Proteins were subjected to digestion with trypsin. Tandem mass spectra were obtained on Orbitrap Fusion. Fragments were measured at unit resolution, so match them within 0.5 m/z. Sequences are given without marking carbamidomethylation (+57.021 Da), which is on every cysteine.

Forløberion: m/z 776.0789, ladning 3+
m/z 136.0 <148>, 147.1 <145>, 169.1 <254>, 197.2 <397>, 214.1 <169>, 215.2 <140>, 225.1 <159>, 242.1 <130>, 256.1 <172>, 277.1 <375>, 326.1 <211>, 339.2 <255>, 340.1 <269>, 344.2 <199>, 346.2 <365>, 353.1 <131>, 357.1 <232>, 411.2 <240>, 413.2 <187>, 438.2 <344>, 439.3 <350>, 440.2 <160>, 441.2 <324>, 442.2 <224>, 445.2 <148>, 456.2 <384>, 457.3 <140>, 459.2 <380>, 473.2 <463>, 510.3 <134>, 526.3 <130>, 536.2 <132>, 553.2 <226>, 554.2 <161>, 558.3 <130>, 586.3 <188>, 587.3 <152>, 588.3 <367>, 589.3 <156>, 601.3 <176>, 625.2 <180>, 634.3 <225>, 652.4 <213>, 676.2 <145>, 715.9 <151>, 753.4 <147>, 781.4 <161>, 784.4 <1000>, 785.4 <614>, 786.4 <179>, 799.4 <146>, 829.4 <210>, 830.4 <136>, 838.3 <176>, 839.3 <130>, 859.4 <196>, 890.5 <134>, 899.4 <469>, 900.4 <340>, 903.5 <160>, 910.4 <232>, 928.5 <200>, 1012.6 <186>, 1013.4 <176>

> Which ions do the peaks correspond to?
y1	147.1
y3	346.2
y4	459.2
y5	588.3
y6++	344.2
y7	784.4
y8	899.4
y9	1012.6
y15++	838.3
b2	242.1
b3	357.1
b4	456.2
b5	553.2
b5++	277.1
b6	652.4
b7	799.4
b8	928.5
y4-H2O	441.2
b2-NH3	225.1
b3-NH3	340.1
b4-H2O	438.2
b5-NH3	536.2
b7-H2O	781.4
b8-H2O	910.4
a2	214.1
b6-H2O or y12-H2O++	634.3
b4 M+1	457.3
y5 M+1	589.3
y7 M+1	785.4
y8 M+1	900.4

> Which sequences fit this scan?
QIDVPVFELGTDIDPVEIAQK (confident, 99%)